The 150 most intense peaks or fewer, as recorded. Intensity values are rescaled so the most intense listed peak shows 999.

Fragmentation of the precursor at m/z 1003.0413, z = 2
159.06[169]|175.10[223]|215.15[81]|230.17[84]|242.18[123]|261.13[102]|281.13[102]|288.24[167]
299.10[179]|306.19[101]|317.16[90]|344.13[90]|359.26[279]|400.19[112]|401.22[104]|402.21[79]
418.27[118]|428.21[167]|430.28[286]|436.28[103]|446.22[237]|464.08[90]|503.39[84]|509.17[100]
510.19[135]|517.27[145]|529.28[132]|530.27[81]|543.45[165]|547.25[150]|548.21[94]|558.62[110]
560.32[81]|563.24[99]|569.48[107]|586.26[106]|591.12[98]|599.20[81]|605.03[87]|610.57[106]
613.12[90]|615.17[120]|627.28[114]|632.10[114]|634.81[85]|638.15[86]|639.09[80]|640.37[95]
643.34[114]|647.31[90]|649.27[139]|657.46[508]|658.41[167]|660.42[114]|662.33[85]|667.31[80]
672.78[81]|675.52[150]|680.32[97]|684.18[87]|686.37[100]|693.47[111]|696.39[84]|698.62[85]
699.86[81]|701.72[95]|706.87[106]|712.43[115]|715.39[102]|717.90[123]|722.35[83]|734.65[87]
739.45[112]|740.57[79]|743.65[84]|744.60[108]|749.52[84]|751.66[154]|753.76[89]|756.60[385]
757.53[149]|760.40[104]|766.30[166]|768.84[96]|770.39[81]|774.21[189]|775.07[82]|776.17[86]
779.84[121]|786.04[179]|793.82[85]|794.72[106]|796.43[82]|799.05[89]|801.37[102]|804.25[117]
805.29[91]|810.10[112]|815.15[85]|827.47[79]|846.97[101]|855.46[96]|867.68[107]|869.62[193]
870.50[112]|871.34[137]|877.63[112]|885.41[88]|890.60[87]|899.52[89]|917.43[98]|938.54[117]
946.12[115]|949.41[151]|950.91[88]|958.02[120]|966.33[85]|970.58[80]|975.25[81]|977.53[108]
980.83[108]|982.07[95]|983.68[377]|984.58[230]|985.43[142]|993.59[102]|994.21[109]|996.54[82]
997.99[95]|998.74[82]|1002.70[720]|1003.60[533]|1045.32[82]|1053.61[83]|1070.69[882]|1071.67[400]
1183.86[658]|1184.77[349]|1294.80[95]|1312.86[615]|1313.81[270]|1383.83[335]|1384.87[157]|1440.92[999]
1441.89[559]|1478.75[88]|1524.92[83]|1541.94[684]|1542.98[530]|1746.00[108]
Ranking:
  GTTGFTGAELSNLVNIAAIR - 99%
Modifications: none | Chemical formula: C87H145N25O29 | Error: +2.0 ppm | Matched intensity: 47% | Bonds covered: 18 of 19 | From protein: Mitochondrial ATP-dependent zinc metallopeptidase, putative (Tb10.6k15.3030, Q38AK2) | Neutral mass: 2004.068 Da | Stretches of unproven order: G1-T2
Matched peaks: 175.10 (y1 +R), 288.24 (y2 +I), 359.26 (y3 +A), 430.28 (y4 +A), 543.45 (y5 +I), 657.46 (y6 +N), 756.60 (y7 +V), 869.62 (y8 +L), 983.68 (y9 +N), 1070.69 (y10 +S), 1183.86 (y11 +L), 1312.86 (y12 +E), 1383.83 (y13 +A), 1440.92 (y14 +G), 1541.94 (y15 +T), 1746.00 (y17 +GF), 159.06 (b2 +GT), 317.16 (b4 +TG), 693.47 (b8), 1294.80 (y12-H2O), 1524.92 (y15-NH3), 242.18 (b3-H2O), 299.10 (b4-H2O), 446.22 (b5-H2O), 547.25 (b6-H2O), 436.28 (a5), 994.21 (p-H2O²⁺), 658.41 (y6 13C), 757.53 (y7 13C), 870.50 (y8 13C), 984.58 (y9 13C), 1071.67 (y10 13C), 1184.77 (y11 13C), 1313.81 (y12 13C), 1384.87 (y13 13C), 1441.89 (y14 13C), 1542.98 (y15 13C)

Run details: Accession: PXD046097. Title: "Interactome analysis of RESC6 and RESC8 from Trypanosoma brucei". The biological source of the sample is Trypanosoma brucei. The enzyme used for digestion was trypsin. Note that the data were acquired on Orbitrap Fusion Lumos with HCD fragmentation. Fragment masses are of low resolution, good to about 0.5 m/z.